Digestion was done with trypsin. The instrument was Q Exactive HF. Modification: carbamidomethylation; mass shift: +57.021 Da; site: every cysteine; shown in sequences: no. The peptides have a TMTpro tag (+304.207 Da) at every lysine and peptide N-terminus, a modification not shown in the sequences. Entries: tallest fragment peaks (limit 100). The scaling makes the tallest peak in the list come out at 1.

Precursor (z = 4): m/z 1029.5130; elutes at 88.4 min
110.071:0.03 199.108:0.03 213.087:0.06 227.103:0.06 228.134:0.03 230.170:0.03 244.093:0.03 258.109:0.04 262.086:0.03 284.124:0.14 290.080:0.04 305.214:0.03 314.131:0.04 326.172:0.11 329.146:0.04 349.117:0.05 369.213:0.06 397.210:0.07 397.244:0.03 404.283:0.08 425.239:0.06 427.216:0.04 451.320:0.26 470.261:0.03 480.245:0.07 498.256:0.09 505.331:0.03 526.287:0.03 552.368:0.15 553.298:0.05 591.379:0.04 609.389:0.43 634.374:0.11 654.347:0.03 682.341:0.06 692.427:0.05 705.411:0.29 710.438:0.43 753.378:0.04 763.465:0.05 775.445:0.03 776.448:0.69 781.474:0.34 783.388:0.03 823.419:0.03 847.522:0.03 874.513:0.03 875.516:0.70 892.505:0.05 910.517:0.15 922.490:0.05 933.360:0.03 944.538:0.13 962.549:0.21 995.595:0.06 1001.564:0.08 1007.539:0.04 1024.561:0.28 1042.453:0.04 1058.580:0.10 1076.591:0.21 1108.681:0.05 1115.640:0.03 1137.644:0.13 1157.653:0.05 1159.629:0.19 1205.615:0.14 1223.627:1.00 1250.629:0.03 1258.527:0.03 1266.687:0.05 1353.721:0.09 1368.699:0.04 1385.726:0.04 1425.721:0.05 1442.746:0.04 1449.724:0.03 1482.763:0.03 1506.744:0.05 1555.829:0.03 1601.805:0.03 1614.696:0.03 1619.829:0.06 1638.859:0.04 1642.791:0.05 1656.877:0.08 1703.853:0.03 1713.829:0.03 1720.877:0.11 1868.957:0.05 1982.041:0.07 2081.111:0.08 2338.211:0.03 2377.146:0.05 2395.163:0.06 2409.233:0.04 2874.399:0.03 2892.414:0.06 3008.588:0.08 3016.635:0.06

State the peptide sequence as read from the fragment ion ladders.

Precursor m/z 1029.5130, charge 4+, neutral mass 4114.023 Da.

With water plus a proton (19.018) as the starting point, the y ladder from the C-terminus reads:
y1 451.320: +432.302 = K(+304.21)
y2 552.368: +101.048 = T
y3 609.389: +57.021 = G
y4 710.438: +101.049 = T
y5 781.474: +71.036 = A
y6 910.517: +129.043 = E
y7 1024.561: +114.044 = N
y8 1137.644: +113.083 = L/I
y9 1266.687: +129.043 = E
y10 1353.721: +87.034 = S
y11 1482.763: +129.042 = E
y12 1642.791: +160.028 = C(+57.02)
y13 1713.829: +71.038 = A
y 2395.163: +681.334 = residues left unassigned
y 2892.414: +497.251 = residues left unassigned
Going from the last y ion to the whole peptide (MH+): 1222.62 = residues left unassigned

Start at 1.007 (a proton) and follow the b series from the N-terminus:
b1 404.283: +403.276 = V with the terminal +304.21
b2 505.331: +101.048 = T
b3 634.374: +129.043 = E
b4 705.411: +71.037 = A
b5 776.448: +71.037 = A
b6 875.516: +99.068 = V
b7 962.549: +87.033 = S
b8 1076.591: +114.042 = N
b9 1223.627: +147.036 = M(+15.99)
b11 1449.724: +226.097 = a gap that could be E + P
b12 1506.744: +57.020 = G
b13 1619.829: +113.085 = L/I
b14 1720.877: +101.048 = T

From these steps alone: VTEAAVSNM[Oxidation][226.097]GLT[681.334]ACESELNEATGTK. Read L as L or I.

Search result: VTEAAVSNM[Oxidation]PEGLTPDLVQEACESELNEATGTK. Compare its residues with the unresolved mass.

The gap of 226.097 is PE, calculated 226.095.
The gap of 681.334 is PDLVQE, calculated 681.333.
Its calculated mass is 4114.022 Da, and the precursor gives 4114.023.

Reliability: near certain
Fragment assignments:
* 199.11 = int TP
* 213.09 = int PD
* 227.10 = int PE
* 228.13 = int VQ
* 244.09 = int NE
* 258.11 = int QE
* 262.09 = int NM[Oxidation]
* 284.12 = int PEG
* 290.08 = int CE
* 305.21 = tag ion
* 326.17 = int PDL
* 329.15 = int QEA
* 349.12 = int SNM[Oxidation]
* 369.21 = int GLTP
* 397.21 = int PEGL
* 404.28 = b1
* 425.24 = int PDLV
* 427.22 = int LTPD
* 451.32 = y1
* 470.26 = int LVQE
* 498.26 = int PEGLT
* 505.33 = b2
* 552.37 = y2
* 553.30 = int PDLVQ
* 591.38 = y3-H2O
* 609.39 = y3
* 634.37 = b3
* 682.34 = int PDLVQE
* 692.43 = y4-H2O
* 705.41 = b4
* 710.44 = y4
* 763.47 = y5-H2O
* 776.45 = b5
* 781.47 = y5
* 847.52 = a6
* 875.52 = b6
* 892.51 = y6-H2O
* 910.52 = y6
* 944.54 = b7-H2O
* 962.55 = b7
* 1007.54 = y7-NH3
* 1024.56 = y7
* 1058.58 = b8-H2O
* 1076.59 = b8
* 1137.64 = y8
* 1159.63 = b9-CH4SO
* 1205.62 = b9-H2O
* 1223.63 = b9
* 1266.69 = y9
* 1353.72 = y10
* 1385.73 = b11-CH4SO
* 1442.75 = b12-CH4SO
* 1449.72 = b11
* 1482.76 = y11
* 1506.74 = b12
* 1555.83 = b13-CH4SO
* 1601.81 = b13-H2O
* 1619.83 = b13
* 1642.79 = y12
* 1656.88 = b14-CH4SO
* 1703.85 = b14-NH3
* 1713.83 = y13
* 1720.88 = b14
* 1868.96 = b16-CH4SO
* 1982.04 = b17-CH4SO
* 2081.11 = b18-CH4SO
* 2338.21 = b20-CH4SO
* 2377.15 = y19-H2O
* 2395.16 = y19
* 2409.23 = b21-CH4SO
* 2874.40 = y24-H2O
* 2892.41 = y24